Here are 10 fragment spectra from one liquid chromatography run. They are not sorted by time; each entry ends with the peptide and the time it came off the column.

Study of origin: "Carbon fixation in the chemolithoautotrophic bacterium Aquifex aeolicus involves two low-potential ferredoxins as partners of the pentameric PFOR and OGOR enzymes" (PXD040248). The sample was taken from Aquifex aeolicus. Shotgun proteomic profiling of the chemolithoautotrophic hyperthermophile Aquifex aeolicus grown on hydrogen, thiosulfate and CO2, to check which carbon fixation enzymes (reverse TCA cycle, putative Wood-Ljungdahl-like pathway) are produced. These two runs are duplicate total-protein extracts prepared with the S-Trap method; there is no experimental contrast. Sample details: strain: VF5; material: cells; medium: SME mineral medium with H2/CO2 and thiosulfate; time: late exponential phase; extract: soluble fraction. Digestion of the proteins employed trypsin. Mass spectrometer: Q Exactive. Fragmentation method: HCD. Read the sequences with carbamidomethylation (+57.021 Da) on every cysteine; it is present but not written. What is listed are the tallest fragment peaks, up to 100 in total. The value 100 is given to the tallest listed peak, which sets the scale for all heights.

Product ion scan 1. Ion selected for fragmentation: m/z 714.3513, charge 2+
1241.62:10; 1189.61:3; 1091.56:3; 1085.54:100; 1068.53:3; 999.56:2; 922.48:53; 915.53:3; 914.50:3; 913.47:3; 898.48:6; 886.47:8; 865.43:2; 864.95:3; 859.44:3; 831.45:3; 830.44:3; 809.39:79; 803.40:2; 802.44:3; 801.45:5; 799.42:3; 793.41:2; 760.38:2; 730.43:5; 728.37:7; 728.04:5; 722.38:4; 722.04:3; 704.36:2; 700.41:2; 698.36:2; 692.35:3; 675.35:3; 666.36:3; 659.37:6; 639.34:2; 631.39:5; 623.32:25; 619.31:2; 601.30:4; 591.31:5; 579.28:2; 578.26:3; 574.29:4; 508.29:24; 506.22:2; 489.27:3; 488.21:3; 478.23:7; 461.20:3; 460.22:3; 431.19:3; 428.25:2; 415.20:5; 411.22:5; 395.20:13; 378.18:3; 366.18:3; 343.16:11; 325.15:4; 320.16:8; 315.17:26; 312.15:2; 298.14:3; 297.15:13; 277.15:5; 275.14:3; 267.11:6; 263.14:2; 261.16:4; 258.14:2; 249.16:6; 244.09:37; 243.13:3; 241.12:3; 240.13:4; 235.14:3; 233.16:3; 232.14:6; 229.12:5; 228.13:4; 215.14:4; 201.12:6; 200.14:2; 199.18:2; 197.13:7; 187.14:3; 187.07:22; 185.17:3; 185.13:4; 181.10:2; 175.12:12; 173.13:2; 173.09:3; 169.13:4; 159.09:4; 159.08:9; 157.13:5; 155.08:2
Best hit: GEGVYLWDIYGR (0.99)
Peak annotations:
a2 159.08
Imm-W 159.09
y1 175.12
b2 187.07
int(DI-CO) 201.12
int(DI) 229.12
y2 232.14
int(VY-CO) 235.14
b3 244.09
int(YL-CO) 249.16
int(VY) 263.14
int(YL) 277.15
a4 315.17
int(GVY) 320.16
b4-H2O 325.15
b4 343.16
y3-NH3 378.18
y3 395.20
int(LWD) 415.20
a5 478.23
b5 506.22
y4 508.29
int(YLWD) 578.26
a6 591.31
b6-H2O 601.30
b6 619.31
y5 623.32
y6 809.39
y7 922.48
y8 1085.54
y10 1241.62
Eluted at 131.3 min

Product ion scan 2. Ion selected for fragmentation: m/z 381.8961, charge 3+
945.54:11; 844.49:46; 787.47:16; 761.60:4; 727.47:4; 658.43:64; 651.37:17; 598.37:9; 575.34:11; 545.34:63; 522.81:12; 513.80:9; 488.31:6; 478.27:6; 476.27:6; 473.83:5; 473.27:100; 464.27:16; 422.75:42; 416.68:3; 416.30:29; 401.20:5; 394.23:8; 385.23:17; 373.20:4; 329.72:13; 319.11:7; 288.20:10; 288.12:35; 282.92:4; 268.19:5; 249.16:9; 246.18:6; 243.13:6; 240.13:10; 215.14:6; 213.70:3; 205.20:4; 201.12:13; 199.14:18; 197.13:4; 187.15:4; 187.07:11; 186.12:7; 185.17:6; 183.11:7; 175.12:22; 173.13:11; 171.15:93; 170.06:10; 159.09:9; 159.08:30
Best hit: VVTGEIEKLR (0.99)
Peak annotations:
int(TG) 159.08
a2 171.15
int(VT-CO) 173.13
y1 175.12
int(VT-H2O) 183.11
int(GE) 187.07
b2 199.14
int(VT) 201.12
int(EI-CO) 215.14
int(EI) 243.13
int(TGE) 288.12
y2 288.20
y5++ 329.72
y6-H2O++ 385.23
y6++ 394.23
int(TGEI) 401.20
y3 416.30
y7++ 422.75
y8-H2O++ 464.27
y8++ 473.27
b9-H2O++ 476.27
y9-H2O++ 513.80
y9++ 522.81
y4 545.34
y5 658.43
y6 787.47
y7 844.49
y8 945.54
Eluted at 54.4 min

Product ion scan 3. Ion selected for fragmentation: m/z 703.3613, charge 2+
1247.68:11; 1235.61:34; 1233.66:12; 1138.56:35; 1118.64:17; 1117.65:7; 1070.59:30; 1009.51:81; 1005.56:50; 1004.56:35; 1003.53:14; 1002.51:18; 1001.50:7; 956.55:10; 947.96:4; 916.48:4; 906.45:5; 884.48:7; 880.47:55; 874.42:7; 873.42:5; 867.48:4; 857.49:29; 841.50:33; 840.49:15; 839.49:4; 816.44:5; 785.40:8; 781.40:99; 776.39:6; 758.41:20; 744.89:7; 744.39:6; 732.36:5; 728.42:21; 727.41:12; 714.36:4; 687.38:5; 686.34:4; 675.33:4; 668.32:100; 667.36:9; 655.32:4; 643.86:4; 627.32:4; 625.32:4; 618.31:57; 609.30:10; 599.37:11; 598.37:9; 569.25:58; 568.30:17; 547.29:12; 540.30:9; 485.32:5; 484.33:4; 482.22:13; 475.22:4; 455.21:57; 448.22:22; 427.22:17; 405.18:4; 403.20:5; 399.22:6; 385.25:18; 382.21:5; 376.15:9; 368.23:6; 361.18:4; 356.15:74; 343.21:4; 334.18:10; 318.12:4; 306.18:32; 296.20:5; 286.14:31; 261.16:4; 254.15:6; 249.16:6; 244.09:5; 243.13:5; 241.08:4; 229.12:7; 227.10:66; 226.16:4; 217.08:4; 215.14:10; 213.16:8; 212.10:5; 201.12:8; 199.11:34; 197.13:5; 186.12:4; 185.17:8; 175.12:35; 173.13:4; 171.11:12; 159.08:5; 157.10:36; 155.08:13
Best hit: GIPEEVIVSFCR (0.99)
Peak annotations:
b2 171.11
y1 175.12
y2-NH3 318.12
int(VSF) 334.18
int(PEE) 356.15
int(PEEV) 455.21
y3 482.22
int(PEEVI) 568.30
y4 569.25
y10-H2O++ 609.30
y10++ 618.31
b6 625.32
int(PEEVIV) 667.36
y5 668.32
y6 781.40
y7 880.47
y8 1009.51
y9 1138.56
y10 1235.61
Eluted at 127.1 min

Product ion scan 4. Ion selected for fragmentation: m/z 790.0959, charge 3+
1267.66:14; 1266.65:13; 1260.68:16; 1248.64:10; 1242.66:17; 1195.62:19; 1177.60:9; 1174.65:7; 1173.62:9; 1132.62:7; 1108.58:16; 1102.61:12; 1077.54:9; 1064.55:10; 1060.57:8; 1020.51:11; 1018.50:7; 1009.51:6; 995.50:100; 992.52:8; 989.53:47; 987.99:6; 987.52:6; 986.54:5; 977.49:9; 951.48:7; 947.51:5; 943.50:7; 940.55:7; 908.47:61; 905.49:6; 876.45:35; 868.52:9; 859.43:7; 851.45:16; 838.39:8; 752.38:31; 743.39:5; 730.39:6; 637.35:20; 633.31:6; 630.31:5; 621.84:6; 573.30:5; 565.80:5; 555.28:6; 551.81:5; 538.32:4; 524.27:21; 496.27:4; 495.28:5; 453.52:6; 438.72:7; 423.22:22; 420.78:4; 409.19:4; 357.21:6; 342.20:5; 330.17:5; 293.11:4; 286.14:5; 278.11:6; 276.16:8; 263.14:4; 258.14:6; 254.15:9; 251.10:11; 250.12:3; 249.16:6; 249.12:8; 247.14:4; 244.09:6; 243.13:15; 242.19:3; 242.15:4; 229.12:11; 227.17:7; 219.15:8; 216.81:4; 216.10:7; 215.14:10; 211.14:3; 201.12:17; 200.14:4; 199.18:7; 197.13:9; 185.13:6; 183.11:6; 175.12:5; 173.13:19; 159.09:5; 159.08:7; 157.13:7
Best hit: LKDLNYEILASLSGVDLTFEK (0.99)
Peak annotations:
int(LA-CO) 157.13
int(AS) 159.08
int(SL-CO) 173.13
int(SL-H2O) 183.11
int(LA) 185.13
int(LT-H2O) 197.13
int(IL-CO) 199.18
int(SL) 201.12
int(LT) 215.14
int(IL) 227.17
int(DL) 229.12
b2 242.19
int(EI) 243.13
int(TF) 249.12
y2-H2O 258.14
y2 276.16
int(NY) 278.11
int(YE) 293.11
int(DLT) 330.17
b3 357.21
y3 423.22
b7++ 438.72
y4 524.27
b9++ 551.81
b11-H2O++ 621.84
y5 637.35
y6 752.38
y7 851.45
b7 876.45
y8 908.47
y9-H2O 977.49
b8 989.53
y9 995.50
b9 1102.61
y10 1108.58
y11-H2O 1177.60
y11 1195.62
b11-H2O 1242.66
y12-H2O 1248.64
b11 1260.68
y12 1266.65
y12 M+1 1267.66
Eluted at 140.5 min

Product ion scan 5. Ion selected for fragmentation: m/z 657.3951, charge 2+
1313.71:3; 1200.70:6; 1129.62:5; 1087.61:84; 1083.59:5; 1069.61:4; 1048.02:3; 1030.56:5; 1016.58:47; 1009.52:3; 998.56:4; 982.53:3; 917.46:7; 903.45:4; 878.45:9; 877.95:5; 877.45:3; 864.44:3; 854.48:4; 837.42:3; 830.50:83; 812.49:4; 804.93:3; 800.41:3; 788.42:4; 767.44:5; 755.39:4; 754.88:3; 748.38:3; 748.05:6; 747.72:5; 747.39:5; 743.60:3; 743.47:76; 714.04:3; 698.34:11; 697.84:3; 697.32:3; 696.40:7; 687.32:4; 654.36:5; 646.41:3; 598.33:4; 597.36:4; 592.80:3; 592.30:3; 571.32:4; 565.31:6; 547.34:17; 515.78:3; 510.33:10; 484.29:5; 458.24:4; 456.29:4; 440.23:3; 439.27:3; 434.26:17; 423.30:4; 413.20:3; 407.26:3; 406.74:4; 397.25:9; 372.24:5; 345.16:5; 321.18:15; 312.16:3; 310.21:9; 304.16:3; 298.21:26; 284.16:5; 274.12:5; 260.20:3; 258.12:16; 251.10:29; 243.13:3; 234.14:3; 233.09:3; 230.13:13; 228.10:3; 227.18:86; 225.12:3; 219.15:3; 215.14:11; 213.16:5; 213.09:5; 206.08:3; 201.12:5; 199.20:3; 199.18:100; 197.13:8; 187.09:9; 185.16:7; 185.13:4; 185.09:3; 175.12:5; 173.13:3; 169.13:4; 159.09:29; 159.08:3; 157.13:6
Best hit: LLAWSPVLLSSK (0.99)
Peak annotations:
int(LA-CO) 157.13
Imm-W 159.09
int(PV-CO) 169.13
int(LS-CO) 173.13
int(SP) 185.09
int(LA) 185.13
int(VL-CO) 185.16
int(PV) 197.13
a2 199.18
int(LS) 201.12
int(VL) 213.16
b2 227.18
int(AW-CO) 230.13
y2 234.14
int(AW) 258.12
int(WS) 274.12
int(SPV) 284.16
b3 298.21
int(PVL) 310.21
y3 321.18
int(AWS) 345.16
y7++ 372.24
int(SPVL) 397.25
y8-H2O++ 406.74
int(PVLL) 423.30
y4 434.26
a4 456.29
int(LAWS) 458.24
b4 484.29
int(PVLLS) 510.33
y5 547.34
b5 571.32
int(PVLLSS) 597.36
y6 646.41
y7 743.47
b7 767.44
y8-H2O 812.49
y8 830.50
y9-H2O 998.56
y9 1016.58
y10-H2O 1069.61
y10 1087.61
y11 1200.70
Eluted at 130.1 min

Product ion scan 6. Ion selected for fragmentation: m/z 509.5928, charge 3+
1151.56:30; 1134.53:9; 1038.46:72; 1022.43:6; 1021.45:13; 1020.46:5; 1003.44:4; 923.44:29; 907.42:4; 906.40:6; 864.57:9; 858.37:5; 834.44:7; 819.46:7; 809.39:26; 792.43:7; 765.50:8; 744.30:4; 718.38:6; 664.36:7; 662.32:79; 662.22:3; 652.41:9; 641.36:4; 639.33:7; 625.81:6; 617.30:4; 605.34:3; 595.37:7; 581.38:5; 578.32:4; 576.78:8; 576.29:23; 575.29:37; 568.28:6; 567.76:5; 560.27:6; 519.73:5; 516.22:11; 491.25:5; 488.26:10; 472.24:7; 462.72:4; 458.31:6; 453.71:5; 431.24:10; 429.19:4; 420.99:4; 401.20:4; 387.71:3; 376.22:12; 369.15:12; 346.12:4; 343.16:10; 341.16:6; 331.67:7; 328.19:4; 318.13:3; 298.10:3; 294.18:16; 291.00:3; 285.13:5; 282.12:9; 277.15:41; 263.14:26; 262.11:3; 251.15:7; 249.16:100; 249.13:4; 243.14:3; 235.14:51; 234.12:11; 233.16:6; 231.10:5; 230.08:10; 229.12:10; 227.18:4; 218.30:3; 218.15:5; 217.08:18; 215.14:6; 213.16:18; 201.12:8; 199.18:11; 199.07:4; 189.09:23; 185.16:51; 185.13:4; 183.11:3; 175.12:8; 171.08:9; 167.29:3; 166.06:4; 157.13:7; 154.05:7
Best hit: IYVLDNFSSGHFK (0.99)
Peak annotations:
int(VL-CO) 185.16
int(LD-CO) 201.12
int(VL) 213.16
int(LD) 229.12
int(DN) 230.08
int(YV-CO) 235.14
a2 249.16
int(YV) 263.14
b2 277.15
int(SGH) 282.12
int(HF) 285.13
y2 294.18
int(VLD) 328.19
y6++ 331.67
int(LDN) 343.16
int(SSGH) 369.15
b3 376.22
int(SGHF) 429.19
y3 431.24
y8-NH3++ 453.71
y4 488.26
int(YVLD) 491.25
y9++ 519.73
y10-NH3++ 567.76
y5 575.29
y10++ 576.29
b11++ 617.30
y11++ 625.81
y6 662.32
b6 718.38
y7 809.39
y8-NH3 906.40
y8 923.44
y9-H2O 1020.46
y9-NH3 1021.45
y9 1038.46
y10-NH3 1134.53
y10 1151.56
Likely co-fragmented peptide: SETDTEVIAHLIAK (3+), giving b2 217.08, y2 218.15, b3 318.13, y5 581.38, y6 652.41, y7 765.50, y8 864.57
Eluted at 106.8 min

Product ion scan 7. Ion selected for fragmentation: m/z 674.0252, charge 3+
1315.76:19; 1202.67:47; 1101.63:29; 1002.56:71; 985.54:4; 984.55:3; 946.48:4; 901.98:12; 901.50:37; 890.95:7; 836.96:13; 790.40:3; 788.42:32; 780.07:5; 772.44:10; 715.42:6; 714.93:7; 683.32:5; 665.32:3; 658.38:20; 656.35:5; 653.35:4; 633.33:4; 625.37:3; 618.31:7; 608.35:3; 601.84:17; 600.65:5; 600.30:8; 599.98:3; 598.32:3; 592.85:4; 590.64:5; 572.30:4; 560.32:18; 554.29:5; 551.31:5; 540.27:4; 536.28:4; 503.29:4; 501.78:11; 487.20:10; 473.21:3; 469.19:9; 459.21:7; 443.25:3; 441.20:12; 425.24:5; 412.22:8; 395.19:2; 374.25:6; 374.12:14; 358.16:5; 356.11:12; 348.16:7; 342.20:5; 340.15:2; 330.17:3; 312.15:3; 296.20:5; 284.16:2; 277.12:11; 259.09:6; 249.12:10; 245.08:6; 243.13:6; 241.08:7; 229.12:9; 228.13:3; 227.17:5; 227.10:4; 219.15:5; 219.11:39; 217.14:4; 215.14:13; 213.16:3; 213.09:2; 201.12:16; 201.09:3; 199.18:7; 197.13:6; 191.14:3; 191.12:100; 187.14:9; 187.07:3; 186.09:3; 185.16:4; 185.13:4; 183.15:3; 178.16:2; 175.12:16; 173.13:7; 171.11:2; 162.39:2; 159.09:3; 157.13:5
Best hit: AFEEDILTVTLDLGEAKR (0.99)
Peak annotations:
int(LG) 171.11
int(TV-CO) 173.13
y1 175.12
int(GE) 187.07
int(LT-CO) 187.14
a2 191.12
int(LT-H2O) 197.13
int(IL-CO) 199.18
int(EA) 201.09
int(TV) 201.12
int(LT) 215.14
b2 219.11
int(IL) 227.17
int(DI) 229.12
int(EE-H2O) 241.08
int(ED) 245.08
int(FE-CO) 249.12
int(EE) 259.09
int(FE) 277.12
int(TLD-H2O) 312.15
int(TLD) 330.17
int(EDI-H2O) 340.15
int(DIL) 342.20
b3 348.16
int(EED-H2O) 356.11
int(EDI) 358.16
int(EED) 374.12
y3 374.25
int(EEDI) 487.20
y9++ 501.78
y4 503.29
y10++ 551.31
y5 560.32
y11++ 601.84
y12++ 658.38
y13++ 714.93
y14++ 772.44
y7 788.42
y15++ 836.96
y8 901.50
y9-H2O 984.55
y9-NH3 985.54
y9 1002.56
y10 1101.63
y11 1202.67
y12 1315.76
Eluted at 135.9 min

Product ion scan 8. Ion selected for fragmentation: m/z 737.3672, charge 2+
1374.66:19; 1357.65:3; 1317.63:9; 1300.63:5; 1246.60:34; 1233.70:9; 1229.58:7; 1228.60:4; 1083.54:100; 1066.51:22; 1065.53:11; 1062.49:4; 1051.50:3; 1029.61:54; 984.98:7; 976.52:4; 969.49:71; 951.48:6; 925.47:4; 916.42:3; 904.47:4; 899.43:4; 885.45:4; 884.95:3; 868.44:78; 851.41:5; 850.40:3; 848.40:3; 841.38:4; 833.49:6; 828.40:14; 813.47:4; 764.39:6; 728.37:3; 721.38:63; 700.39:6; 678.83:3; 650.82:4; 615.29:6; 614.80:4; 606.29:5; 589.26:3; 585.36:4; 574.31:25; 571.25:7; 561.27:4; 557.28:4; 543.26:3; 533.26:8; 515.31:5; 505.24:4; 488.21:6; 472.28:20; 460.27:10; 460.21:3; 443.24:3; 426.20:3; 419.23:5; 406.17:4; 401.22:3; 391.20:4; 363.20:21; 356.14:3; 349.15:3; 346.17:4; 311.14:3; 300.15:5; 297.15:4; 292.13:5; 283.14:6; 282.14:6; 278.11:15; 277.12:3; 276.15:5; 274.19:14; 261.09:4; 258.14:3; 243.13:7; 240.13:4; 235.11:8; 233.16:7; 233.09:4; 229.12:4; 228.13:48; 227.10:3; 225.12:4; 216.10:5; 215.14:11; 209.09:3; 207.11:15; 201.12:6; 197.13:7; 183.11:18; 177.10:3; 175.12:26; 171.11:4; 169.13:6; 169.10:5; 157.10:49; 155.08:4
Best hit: VGAYNTFFNWVR (0.99)
Peak annotations:
b2 157.10
y1 175.12
int(AY-CO) 207.11
int(NT) 216.10
b3 228.13
int(AY) 235.11
y2 274.19
int(YN) 278.11
int(GAY) 292.13
int(AYN) 349.15
a4 363.20
b4 391.20
int(GAYN) 406.17
y3-NH3 443.24
b5-NH3 488.21
b5 505.24
y8-H2O++ 533.26
y4-NH3 557.28
y4 574.31
b6-NH3 589.26
b6 606.29
y9-H2O++ 614.80
y9-NH3++ 615.29
y11-H2O++ 678.83
y5 721.38
parent-H2O++ 728.37
y6-NH3 851.41
y6 868.44
y7-H2O 951.48
y7 969.49
y8-H2O 1065.53
y8-NH3 1066.51
y8 1083.54
y9 1246.60
y10 1317.63
y11 1374.66
Eluted at 132.7 min

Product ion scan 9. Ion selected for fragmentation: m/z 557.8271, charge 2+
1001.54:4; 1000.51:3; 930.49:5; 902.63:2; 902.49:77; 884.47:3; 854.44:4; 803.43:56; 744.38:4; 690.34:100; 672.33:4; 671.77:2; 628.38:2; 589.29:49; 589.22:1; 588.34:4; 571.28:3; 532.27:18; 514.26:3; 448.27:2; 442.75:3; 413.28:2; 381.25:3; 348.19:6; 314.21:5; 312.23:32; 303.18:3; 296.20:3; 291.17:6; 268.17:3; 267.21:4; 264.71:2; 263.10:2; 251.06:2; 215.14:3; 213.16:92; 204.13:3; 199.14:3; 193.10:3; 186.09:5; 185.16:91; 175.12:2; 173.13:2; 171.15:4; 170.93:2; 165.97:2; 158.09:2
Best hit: LVVITGPSGSGK (0.99)
Peak annotations:
int(VV-CO) 171.15
a2 185.16
int(VV) 199.14
y2 204.13
b2 213.16
int(IT) 215.14
y3 291.17
int(VIT-H2O) 296.20
b3 312.23
int(VIT) 314.21
y4 348.19
int(VVIT) 413.28
y10-H2O++ 442.75
y6-H2O 514.26
y6 532.27
y7-H2O 571.28
y7 589.29
y8-H2O 672.33
y8 690.34
y9 803.43
y10 902.49
Eluted at 58.4 min

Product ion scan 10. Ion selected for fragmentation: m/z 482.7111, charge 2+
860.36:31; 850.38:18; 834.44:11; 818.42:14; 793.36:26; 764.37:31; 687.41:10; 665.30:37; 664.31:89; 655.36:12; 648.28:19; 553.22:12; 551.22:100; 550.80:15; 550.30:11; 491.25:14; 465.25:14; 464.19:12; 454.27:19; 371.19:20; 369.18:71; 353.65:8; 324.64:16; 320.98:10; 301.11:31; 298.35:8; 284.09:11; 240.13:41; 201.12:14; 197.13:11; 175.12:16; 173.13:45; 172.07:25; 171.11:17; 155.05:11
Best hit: NGEISCER (0.99)
Peak annotations:
b2-NH3 155.05
b2 172.07
y1 175.12
b3-NH3 284.09
b3 301.11
y3 464.19
y4 551.22
y5 664.31
y6 793.36
y7 850.38
Eluted at 12.9 min